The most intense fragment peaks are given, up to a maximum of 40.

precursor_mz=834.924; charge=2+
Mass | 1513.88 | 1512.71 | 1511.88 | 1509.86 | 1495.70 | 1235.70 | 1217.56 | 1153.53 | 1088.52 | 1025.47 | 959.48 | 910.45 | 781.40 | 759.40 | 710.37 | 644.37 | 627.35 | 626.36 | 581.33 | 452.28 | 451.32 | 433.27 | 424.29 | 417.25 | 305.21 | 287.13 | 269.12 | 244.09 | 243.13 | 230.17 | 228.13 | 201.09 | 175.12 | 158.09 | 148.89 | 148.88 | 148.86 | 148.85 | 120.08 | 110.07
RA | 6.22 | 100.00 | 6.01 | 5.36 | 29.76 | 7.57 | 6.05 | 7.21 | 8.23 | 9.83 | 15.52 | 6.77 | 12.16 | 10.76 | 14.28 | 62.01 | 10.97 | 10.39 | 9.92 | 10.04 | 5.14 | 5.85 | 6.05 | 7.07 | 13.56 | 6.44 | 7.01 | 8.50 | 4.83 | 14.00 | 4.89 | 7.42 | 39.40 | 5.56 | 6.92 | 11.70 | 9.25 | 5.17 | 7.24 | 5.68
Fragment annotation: {"175.12": "y1", "417.25": "y3", "644.37": "y5", "759.40": "y6", "959.48": "y8", "1088.52": "y9", "1217.56": "y10", "452.28": "b1", "581.33": "b2", "710.37": "b3", "781.40": "b4", "910.45": "b5", "1025.47": "b6", "1153.53": "b7", "158.09": "y1-NH3", "287.13": "y2-NH3", "626.36": "y5-H2O", "627.35": "y5-NH3", "424.29": "a1", "201.09": "internal-EA", "228.13": "internal-QV", "243.13": "internal-LE", "244.09": "internal-DQ", "120.08": "imm F", "305.21": "cleaved tag"}
Plausible peptides:
1) (tmtpro)-FEEAEDQVLER (confidence 99%)
Formula: C66[13C]7H114N16[15N]2O26
Calculated monoisotopic mass: 1667.8327 Da
Share of listed intensity explained: 57%
Cleavages seen: 9 of 10
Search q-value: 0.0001
Protein: Nestin (Nes, Q6P5H2)
Organism: Mus musculus
Neutral mass: 1667.833 Da
Residues whose order the peaks leave open: L9-E10

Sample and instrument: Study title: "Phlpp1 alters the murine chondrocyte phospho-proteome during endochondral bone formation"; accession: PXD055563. Derived from Mus musculus. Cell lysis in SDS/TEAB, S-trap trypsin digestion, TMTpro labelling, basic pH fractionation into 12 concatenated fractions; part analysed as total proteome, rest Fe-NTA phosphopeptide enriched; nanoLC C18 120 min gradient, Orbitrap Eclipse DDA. The sample: material: chondrocytes; extract: total protein (unenriched); fraction: 07. Digestion enzyme: trypsin.